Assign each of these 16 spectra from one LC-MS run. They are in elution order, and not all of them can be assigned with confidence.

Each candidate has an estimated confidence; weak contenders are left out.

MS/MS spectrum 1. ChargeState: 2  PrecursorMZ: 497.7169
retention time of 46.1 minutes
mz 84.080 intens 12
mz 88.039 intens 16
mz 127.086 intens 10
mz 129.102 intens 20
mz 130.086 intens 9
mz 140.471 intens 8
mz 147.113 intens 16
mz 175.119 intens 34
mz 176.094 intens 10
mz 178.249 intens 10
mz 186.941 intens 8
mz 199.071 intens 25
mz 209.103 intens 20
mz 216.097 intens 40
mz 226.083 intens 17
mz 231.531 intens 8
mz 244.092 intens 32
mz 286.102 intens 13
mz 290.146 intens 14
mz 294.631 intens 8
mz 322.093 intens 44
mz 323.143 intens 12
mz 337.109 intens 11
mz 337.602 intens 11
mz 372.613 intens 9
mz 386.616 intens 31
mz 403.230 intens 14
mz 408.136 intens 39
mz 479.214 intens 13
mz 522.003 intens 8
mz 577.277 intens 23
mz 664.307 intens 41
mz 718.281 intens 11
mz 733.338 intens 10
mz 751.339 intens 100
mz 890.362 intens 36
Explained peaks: D immonium = 88.039; y1 = 175.119; a2 = 216.097; b2-H2O = 226.083; b2 = 244.092; y2 = 290.146; y3 = 403.230; y4 = 577.277; y5 = 664.307; y6 = 751.339
Best hit: NESSC[+71.0371]LDR
ID confidence: 90%

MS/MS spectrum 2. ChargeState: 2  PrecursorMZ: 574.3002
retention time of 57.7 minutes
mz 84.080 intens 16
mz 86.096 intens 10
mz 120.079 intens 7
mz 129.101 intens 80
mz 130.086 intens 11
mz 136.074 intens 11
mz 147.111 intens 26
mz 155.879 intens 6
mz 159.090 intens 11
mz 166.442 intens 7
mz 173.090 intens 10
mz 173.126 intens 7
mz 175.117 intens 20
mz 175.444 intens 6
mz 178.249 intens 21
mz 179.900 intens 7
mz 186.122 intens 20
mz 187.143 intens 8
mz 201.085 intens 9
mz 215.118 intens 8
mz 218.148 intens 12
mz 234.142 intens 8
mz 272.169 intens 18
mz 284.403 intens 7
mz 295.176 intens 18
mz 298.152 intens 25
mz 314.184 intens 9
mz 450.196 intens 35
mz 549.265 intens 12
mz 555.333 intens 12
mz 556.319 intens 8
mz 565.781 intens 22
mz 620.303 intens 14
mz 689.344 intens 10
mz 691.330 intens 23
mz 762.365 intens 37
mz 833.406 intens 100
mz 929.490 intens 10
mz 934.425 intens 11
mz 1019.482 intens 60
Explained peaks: K-NH3 immonium = 84.080; y1-H2O = 129.101; y1-NH3 = 130.086; y1 = 147.111; W immonium = 159.090; b2-NH3 = 298.152; y3 = 450.196; y4 = 549.265; precursor-NH3²⁺ = 565.781; y5 = 620.303; y6 = 691.330; y7 = 762.365; y8 = 833.406; y9 = 1019.482
Best hit: KWAAAAVC[+71.0371]EK
ID confidence: 90%

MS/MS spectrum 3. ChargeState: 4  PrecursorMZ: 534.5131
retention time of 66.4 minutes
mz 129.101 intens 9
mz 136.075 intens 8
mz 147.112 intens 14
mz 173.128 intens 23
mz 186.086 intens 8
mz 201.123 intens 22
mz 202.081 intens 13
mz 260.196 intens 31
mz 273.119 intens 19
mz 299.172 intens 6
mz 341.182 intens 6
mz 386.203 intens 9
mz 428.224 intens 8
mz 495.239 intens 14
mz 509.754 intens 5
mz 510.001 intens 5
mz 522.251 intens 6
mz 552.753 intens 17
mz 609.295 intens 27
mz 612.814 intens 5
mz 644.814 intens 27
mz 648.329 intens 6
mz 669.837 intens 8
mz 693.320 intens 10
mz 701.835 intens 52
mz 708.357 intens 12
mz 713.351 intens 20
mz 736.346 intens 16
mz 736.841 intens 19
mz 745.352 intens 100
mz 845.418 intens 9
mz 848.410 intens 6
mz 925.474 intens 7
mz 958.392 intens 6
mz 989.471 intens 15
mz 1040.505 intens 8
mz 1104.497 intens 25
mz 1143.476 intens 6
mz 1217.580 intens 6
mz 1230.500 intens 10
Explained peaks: y1-H2O = 129.101; y1 = 147.112; y5 = 648.329; y7 = 848.410
Best hit: ENEM[Oxidation]LAQDKLVAETEDRK
ID confidence: 60%
Lower-ranked matches: anything else - 40%
Probably mixed in: ISNALDGSHSVM[Oxidation]DLK, charge 3, m/z 534.93; its peaks: b2 = 201.123; y2 = 260.196; b4 = 386.203; y6 = 708.357; y7 = 845.418; y9 = 989.471; y10 = 1104.497; y11 = 1217.580

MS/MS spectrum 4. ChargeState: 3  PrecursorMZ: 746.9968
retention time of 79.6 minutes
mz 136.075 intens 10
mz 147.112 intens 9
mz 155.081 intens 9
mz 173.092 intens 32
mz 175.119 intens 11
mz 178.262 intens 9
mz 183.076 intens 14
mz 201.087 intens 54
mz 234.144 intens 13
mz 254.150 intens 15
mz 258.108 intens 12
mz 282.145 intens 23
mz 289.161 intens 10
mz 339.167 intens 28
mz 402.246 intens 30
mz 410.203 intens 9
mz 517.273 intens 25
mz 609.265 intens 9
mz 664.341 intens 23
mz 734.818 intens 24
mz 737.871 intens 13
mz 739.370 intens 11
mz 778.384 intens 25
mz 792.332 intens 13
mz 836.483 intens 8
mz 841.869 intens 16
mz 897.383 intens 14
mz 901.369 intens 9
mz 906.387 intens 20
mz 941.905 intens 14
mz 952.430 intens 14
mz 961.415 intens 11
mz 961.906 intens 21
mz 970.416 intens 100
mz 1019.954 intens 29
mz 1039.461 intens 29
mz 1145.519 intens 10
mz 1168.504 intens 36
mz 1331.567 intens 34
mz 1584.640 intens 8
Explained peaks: Y immonium = 136.075; a2 = 173.092; y1 = 175.119; b2-H2O = 183.076; b2 = 201.087; GAE internal = 258.108; b3-H2O = 282.145; y2 = 289.161; b4-H2O = 339.167; y3 = 402.246; b5-H2O = 410.203; y4 = 517.273; y5 = 664.341; y11²⁺ = 734.818; y6 = 778.384; y12²⁺ = 792.332; y13²⁺ = 841.869; y14-H2O²⁺ = 897.383; y14²⁺ = 906.387; y15²⁺ = 941.905; y7 = 952.430; y16-H2O²⁺ = 961.415; y16-NH3²⁺ = 961.906; y16²⁺ = 970.416; y17²⁺ = 1019.954; y8 = 1039.461; y9 = 1168.504; y10 = 1331.567
Best hit: EAVGAEVDHYESC[+71.0371]NFDINR
ID confidence: 90%

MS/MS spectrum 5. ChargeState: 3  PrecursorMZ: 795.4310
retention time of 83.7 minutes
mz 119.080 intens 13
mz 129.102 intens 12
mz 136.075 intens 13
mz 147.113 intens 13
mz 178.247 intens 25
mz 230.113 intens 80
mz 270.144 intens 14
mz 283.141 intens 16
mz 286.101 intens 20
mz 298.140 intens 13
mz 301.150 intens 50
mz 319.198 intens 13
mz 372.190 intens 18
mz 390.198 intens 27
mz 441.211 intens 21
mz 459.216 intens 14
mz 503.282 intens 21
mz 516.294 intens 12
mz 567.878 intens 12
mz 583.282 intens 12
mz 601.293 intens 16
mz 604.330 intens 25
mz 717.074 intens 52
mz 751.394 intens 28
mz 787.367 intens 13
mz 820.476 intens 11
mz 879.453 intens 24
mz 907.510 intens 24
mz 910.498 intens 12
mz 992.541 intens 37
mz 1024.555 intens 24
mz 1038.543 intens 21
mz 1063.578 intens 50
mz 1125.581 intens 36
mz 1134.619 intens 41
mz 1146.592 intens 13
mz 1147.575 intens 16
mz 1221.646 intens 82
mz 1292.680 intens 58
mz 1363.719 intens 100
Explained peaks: y1-H2O = 129.102; y1 = 147.113; y3 = 319.198; y9²⁺ = 516.294; b8 = 910.498; b9 = 1024.555; y10 = 1146.592; b11-NH3 = 1221.646
Best hit: ARVDQLNLNLTDDQIKEVTAK
ID confidence: 90%
Chemical formula: C101H174N30O36
Explained intensity: 16%
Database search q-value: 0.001

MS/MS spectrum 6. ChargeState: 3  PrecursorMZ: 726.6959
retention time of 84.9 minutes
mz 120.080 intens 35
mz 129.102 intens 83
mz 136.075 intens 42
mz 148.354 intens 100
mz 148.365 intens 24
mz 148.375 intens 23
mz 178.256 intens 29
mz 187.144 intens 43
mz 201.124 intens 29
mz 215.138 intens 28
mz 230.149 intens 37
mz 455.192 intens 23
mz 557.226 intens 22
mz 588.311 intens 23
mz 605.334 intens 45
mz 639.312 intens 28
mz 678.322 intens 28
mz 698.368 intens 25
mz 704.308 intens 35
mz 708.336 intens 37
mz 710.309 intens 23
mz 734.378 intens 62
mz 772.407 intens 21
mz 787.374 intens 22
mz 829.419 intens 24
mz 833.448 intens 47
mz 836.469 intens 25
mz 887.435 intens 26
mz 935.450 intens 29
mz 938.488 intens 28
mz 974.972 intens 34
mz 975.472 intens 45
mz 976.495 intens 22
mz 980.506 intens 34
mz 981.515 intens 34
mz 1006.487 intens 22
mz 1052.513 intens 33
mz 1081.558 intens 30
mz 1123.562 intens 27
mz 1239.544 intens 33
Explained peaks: F immonium = 120.080; y1-H2O = 129.102; Y immonium = 136.075; b2 = 230.149; y5-NH3 = 588.311; y5 = 605.334; y6 = 734.378; b13²⁺ = 787.374; y7 = 833.448; y16²⁺ = 974.972; y16²⁺ 13C = 975.472; y8 = 980.506; y8 13C = 981.515; y9 = 1081.558
Best hit: TKEYLEFDATFVESNTRK
ID confidence: 90%
Chemical formula: C97H148N24O33
Explained intensity: 42%
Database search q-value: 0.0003

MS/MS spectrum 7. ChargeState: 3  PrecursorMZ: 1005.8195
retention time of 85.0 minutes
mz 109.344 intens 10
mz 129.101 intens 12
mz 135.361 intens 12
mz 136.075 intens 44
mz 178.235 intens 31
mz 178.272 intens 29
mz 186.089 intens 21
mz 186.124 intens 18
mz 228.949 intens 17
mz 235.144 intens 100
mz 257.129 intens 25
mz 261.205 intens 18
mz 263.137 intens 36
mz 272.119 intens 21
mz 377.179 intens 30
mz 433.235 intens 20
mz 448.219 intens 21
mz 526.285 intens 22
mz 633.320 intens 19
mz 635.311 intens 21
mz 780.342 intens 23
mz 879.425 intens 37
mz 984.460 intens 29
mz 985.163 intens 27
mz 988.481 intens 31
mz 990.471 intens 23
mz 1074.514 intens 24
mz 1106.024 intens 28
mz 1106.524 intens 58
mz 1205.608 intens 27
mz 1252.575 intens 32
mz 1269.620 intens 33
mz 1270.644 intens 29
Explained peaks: y1-H2O = 129.101; Y immonium = 136.075; NA internal = 186.089; GK internal = 186.124; a2 = 235.144; b2 = 263.137; b3 = 377.179; b4 = 448.219; y5 = 633.320; y10²⁺ = 635.311; y6 = 780.342; y7 = 879.425; y19²⁺ = 1106.024; y19²⁺ 13C = 1106.524; y10-CH4SO = 1205.608; y10-NH3 = 1252.575; y10 = 1269.620
Best hit: YVNAATGKPAPM[Oxidation]ISDDVYNIVM[Oxidation]ENKDK
ID confidence: 90%
Chemical formula: C130H207N33O45S2
Explained intensity: 60%
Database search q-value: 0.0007

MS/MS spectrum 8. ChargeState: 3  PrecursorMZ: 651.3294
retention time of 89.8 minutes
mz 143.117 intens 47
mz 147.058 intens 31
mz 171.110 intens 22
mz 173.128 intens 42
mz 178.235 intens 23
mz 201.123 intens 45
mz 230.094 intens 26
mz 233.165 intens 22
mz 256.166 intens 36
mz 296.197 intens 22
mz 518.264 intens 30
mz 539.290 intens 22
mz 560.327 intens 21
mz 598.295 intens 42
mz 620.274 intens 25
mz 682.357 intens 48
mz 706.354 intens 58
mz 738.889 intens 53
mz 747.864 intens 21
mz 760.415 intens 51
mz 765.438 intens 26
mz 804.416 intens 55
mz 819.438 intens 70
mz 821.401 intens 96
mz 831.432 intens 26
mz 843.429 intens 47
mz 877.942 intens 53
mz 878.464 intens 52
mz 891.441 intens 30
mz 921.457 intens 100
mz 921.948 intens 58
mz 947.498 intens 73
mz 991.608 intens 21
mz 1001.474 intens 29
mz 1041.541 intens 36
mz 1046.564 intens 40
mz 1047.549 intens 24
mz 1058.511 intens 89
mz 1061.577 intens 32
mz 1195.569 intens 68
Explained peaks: a2 = 143.117; b2 = 171.110; y4 = 560.327; y12²⁺ = 682.357; y13²⁺ = 738.889; y6 = 760.415; y14²⁺ = 804.416; y15²⁺ = 891.441; y9 = 1061.577
Best hit: AVC[+71.0371]MLSNTTSIAEAWKR
ID confidence: 90%

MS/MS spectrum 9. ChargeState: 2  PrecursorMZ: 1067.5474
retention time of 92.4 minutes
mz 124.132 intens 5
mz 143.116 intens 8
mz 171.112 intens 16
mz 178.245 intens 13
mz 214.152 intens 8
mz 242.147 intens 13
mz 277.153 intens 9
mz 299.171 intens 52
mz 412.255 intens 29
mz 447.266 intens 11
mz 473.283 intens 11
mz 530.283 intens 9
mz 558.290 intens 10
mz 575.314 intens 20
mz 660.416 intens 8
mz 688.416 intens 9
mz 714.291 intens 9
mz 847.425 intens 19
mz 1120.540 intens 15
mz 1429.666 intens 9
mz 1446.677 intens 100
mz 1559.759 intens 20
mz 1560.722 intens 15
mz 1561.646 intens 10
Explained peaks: a2 = 143.116; b2 = 171.112; IY internal = 277.153; b3 = 299.171; b4 = 412.255; b5-NH3 = 558.290; b5 = 575.314; b6 = 688.416; y7 = 847.425; y9 = 1120.540; y12-NH3 = 1429.666; y12 = 1446.677; y13 = 1559.759
Best hit: GIQIYIPTQC[+71.0371]VNQSELEK
ID confidence: 90%

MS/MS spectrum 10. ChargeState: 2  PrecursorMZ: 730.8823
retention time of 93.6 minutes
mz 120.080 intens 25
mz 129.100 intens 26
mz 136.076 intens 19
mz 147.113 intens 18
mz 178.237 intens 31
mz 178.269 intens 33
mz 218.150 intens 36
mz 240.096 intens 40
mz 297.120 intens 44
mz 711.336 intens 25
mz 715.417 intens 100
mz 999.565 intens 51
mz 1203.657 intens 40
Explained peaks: F immonium = 120.080; y1 = 147.113; y2 = 218.150; b2-H2O = 240.096; b3-H2O = 297.120; y6 = 715.417; y9 = 999.565; y11 = 1203.657
Best hit: EQGFGNLPIC[+71.0371]IAK
ID confidence: 90%

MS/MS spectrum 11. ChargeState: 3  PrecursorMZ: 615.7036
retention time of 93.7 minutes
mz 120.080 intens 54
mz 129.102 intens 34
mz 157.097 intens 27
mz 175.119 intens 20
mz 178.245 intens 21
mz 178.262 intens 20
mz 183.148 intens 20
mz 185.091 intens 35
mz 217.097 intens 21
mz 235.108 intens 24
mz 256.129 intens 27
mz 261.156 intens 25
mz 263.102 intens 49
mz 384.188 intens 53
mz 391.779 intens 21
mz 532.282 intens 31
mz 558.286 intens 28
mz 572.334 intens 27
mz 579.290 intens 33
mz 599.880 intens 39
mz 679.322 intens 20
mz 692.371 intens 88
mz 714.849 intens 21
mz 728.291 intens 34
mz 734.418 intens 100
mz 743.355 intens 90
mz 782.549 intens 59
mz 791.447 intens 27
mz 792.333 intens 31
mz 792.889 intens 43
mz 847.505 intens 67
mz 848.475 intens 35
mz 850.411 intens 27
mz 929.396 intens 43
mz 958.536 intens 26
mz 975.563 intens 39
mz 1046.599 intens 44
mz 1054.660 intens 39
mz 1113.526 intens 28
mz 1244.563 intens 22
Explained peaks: y1-H2O = 129.102; y7²⁺ = 391.779; b10²⁺ = 532.282; b5 = 579.290; b6 = 692.371; y7 = 782.549; b7 = 791.447; b8 = 848.475; y10 = 1054.660
Best hit: HNVIDLVGNTPLIALKK
ID confidence: 90%
Chemical formula: C84H145N23O23
Explained intensity: 25%
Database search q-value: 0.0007

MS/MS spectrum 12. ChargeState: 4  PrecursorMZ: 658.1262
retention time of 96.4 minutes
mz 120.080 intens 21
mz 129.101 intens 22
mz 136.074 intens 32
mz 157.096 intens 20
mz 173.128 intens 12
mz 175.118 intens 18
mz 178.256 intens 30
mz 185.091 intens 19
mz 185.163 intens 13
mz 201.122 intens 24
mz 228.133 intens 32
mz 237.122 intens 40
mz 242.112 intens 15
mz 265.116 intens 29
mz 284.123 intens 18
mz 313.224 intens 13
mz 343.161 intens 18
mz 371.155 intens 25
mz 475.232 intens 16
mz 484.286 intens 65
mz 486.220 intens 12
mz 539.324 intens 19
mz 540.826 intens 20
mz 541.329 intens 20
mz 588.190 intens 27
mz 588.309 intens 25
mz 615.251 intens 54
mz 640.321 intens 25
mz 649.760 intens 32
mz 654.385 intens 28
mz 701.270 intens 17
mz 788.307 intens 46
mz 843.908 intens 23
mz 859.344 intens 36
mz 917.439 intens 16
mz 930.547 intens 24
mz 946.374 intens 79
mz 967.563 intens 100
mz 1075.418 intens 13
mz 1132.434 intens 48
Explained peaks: F immonium = 120.080; Y immonium = 136.074; y1 = 175.118; LGG internal = 228.133; a2 = 237.122; b2 = 265.116; y9²⁺ = 484.286; y5-NH3 = 539.324; y10²⁺ = 540.826; y10²⁺ 13C = 541.329; y13²⁺ = 654.385; y9 = 967.563
Best hit: TYIKFLQNSNLGGIIPTVNGKPVR
ID confidence: 60%
Lower-ranked matches: anything else - 40%

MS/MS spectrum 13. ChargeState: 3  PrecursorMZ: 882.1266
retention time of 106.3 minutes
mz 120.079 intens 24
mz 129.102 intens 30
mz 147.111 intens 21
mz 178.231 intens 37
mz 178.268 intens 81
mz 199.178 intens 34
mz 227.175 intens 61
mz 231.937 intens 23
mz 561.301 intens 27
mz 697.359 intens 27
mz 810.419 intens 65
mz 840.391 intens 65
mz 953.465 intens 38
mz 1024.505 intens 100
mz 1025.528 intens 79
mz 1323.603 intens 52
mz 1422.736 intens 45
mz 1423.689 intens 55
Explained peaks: F immonium = 120.079; y1-H2O = 129.102; y1 = 147.111; b6 = 697.359; b7 = 810.419; y7 = 840.391; y8 = 953.465; y9 = 1024.505
Best hit: DLKPENILLDANGNIALC[+71.0371]DFGLSK
ID confidence: 90%

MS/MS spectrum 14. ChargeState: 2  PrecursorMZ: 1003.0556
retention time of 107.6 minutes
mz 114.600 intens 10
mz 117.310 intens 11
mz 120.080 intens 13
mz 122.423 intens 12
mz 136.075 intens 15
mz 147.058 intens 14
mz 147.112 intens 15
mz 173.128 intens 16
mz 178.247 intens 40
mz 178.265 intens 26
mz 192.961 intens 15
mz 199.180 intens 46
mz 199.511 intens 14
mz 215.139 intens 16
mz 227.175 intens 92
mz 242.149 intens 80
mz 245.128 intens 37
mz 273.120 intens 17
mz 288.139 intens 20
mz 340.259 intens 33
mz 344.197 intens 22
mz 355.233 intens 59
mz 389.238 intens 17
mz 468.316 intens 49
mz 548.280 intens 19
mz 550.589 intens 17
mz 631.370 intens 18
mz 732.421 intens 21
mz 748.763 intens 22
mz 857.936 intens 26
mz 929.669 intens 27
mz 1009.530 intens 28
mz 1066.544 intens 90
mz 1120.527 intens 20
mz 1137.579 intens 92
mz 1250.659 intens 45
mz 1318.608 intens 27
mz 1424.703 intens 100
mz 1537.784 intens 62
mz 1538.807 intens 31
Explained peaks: Y immonium = 136.075; y1 = 147.112; a2 = 199.180; TL internal = 215.139; b2 = 227.175; LQ internal = 242.149; LC[+71.0371] internal = 288.139; b3 = 340.259; LLQ internal = 355.233; y3 = 389.238; b4 = 468.316; y5 = 631.370; y6 = 732.421; y8 = 1009.530; y9 = 1066.544; y10 = 1137.579; y11 = 1250.659; y12 = 1424.703; y13 = 1537.784
Best hit: ILLQLC[+71.0371]LAGNYTLEEIK
ID confidence: 90%

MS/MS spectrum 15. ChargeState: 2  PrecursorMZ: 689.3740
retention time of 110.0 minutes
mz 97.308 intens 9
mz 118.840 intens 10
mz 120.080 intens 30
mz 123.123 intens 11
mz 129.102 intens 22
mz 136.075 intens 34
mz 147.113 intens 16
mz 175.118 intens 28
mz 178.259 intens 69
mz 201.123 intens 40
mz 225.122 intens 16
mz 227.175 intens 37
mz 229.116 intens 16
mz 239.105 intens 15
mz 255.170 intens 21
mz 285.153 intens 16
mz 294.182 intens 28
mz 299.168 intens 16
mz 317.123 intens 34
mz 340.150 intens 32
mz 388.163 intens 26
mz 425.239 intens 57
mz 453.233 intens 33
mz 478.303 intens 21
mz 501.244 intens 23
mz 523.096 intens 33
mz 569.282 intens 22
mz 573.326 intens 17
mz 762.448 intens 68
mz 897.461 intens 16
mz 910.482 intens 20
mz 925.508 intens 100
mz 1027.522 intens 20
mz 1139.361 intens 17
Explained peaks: F immonium = 120.080; y1-H2O = 129.102; Y immonium = 136.075; y1 = 147.113; b2 = 225.122; ANV internal = 285.153; y2 = 294.182; b3 = 340.150; a4 = 425.239; b4 = 453.233; y4 = 478.303; y7 = 762.448; y8 = 925.508
Best hit: [Gln->pyro-Glu]-QLDIYANVALFK
ID confidence: 99%
Chemical formula: C66H100N14O18
Explained intensity: 49%
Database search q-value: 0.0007

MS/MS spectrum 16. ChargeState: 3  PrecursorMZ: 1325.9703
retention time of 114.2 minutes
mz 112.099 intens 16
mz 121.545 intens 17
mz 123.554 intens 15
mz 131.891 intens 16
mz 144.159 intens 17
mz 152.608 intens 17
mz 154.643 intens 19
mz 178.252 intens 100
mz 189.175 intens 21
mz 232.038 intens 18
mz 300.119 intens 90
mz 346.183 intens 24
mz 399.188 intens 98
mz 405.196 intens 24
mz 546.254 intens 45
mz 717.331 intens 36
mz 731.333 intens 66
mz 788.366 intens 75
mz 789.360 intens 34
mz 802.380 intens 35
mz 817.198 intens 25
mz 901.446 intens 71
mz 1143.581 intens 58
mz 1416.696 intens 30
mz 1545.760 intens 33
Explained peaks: b3 = 300.119; y3 = 346.183; b4 = 399.188; b5 = 546.254; y6 = 717.331; b7 = 731.333; y7 = 788.366; b8 = 802.380; y8 = 901.446; y10 = 1143.581; y13 = 1416.696; y14 = 1545.760
Best hit: [+42.0106]-AEGVFQGAIGIDLGTTYSC[+71.0371]VATYESSVEIIANEQGNR
ID confidence: 90%

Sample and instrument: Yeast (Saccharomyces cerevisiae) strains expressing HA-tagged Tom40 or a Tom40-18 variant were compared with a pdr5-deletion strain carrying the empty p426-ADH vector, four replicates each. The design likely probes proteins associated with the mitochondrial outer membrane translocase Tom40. Experimental condition: organism: Saccharomyces cerevisiae. enzyme=trypsin. Fragmentation was done with HCD.